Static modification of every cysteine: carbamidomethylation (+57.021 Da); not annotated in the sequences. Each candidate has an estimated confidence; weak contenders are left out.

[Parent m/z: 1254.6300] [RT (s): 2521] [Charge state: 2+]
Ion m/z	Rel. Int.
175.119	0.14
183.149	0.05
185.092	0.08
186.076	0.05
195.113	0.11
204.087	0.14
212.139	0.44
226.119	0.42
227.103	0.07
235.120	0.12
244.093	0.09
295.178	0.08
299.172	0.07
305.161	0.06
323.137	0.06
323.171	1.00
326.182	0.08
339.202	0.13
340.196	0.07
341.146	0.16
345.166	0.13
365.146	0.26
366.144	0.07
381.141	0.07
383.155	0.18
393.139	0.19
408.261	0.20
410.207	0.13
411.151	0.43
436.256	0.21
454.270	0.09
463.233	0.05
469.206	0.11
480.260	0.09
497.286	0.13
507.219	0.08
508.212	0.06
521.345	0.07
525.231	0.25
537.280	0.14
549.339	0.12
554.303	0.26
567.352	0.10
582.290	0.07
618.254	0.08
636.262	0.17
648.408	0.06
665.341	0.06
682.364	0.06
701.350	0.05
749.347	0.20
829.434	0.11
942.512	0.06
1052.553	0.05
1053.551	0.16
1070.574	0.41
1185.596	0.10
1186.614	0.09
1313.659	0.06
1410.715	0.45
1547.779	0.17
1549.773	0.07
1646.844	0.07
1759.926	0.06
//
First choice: (pyro)-QDSPPQILVHPQDQLFQGPGPAR - very high
Modifications: cyclisation to pyroglutamate on the N-terminus | Chemical formula: C112H170N32O34 | Mass error: -4.1 ppm | Backbone bonds with an ion: 15 of 22 | Protein: Roundabout homolog 4 (ROBO4, Q8WZ75) | Measured neutral mass: 2507.245 Da | Residues whose order the peaks leave open: Q1-P4, P5-Q6, P19-A22
Assignments:
* 175.12 = y1
* 226.12 = internal GPA
* 323.17 = internal PPQ
* 326.18 = y3-NH3
* 339.20 = internal PQI
* 341.15 = internal PQD
* 383.16 = a4
* 393.14 = b4-H2O
* 410.21 = internal SPPQ
* 411.15 = b4
* 436.26 = internal PPQI
* 469.21 = internal PQDQ
* 480.26 = y5-NH3
* 497.29 = y5
* 537.28 = y6-NH3
* 549.34 = internal PPQIL
* 554.30 = y6
* 582.29 = internal PQDQL
* 618.25 = b6-H2O
* 636.26 = b6
* 648.41 = internal PPQILV
* 665.34 = y7-NH3
* 682.36 = y7
* 749.35 = b7
* 829.43 = y8
* 942.51 = y9
* 1053.55 = y10-NH3
* 1070.57 = y10
* 1185.60 = y11
* 1313.66 = y12
* 1410.72 = y13
* 1547.78 = y14
* 1646.84 = y15
* 1759.93 = y16

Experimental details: Material from Homo sapiens was analysed. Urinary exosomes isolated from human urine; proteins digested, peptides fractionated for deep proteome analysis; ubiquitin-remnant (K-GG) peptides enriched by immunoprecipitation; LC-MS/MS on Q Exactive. Experimental condition: material: urinary exosomes. Fragment ions were generated by HCD.